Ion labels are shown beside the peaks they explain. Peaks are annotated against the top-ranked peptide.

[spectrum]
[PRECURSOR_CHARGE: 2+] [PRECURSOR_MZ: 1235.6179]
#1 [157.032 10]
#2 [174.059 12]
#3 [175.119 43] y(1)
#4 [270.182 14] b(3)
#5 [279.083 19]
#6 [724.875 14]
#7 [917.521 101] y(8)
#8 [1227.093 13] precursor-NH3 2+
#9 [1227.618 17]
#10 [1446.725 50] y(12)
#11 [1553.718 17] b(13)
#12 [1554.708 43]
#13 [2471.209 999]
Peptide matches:
1. GVIYSEFIDREEDIMTGIVQR, toss-up, 60%

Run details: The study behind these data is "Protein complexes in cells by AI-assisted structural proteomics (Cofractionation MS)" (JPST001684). The sample comes from Bacillus subtilis subsp. subtilis str. 168. enzyme=trypsin. The mass spectrometer was Q Exactive.